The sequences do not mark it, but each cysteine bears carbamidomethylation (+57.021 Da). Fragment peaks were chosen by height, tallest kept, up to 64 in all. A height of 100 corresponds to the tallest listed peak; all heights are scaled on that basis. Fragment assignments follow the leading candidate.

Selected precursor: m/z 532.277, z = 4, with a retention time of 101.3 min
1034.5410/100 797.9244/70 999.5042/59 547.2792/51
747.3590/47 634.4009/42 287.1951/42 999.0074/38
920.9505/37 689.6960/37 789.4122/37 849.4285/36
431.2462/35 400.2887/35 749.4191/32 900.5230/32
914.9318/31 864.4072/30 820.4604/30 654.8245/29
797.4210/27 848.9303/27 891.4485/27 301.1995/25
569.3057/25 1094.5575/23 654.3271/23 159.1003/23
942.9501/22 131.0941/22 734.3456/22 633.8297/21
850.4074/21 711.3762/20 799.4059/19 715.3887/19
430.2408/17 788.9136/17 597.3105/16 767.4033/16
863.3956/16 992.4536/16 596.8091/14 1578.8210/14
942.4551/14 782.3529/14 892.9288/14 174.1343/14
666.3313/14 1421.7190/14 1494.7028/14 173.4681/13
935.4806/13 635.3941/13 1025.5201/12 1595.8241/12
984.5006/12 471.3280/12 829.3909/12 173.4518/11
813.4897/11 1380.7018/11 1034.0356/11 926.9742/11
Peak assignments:
  131.09 z(1)
  287.20 z(2)
  400.29 c(4)
  431.25 z(4)
  471.33 c(5)
  547.28 z(9)++
  596.81 z(10)++
  597.31 z(10)++ iso1
  634.40 c(6)
  654.33 z(11)++
  654.82 z(11)++ iso1
  666.33 c(18)+++
  747.36 z(13)++
  749.42 c(7)
  767.40 c(14)++
  820.46 c(8)
  848.93 c(15)++
  849.43 c(15)++ iso1
  864.41 z(15)++
  892.93 z(16)++
  920.95 c(17)++
  935.48 c(9)
  942.46 z(17)++
  942.95 z(17)++ iso1
  999.01 c(18)++
  999.50 c(18)++ iso1
  1034.54 c(10)
  1094.56 z(9)+H
Proposed peptide: LLVGAYDADVDIRDYSGRK
Confidence: almost certain
Competing matches: none found
Chemical formula: C93H148N26O31 | Calculated mass: 2125.0804 Da | Bonds covered: 13 of 18 | Neutral mass: 2125.079 Da | Order taken from the database: D11-D14, S16-G17

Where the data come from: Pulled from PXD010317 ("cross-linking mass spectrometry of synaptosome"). The sample was sourced from Mus musculus. The sample: run type: fraction series; strain: C57BL/6; material: hippocampus; extract: synaptosome fraction; treatment: DSSO cross-linking; fraction: SCX fraction 17. The peptides result from digestion with trypsin. The peptide ions were fragmented by ETD; the mass spectrometer was LTQ Orbitrap Elite.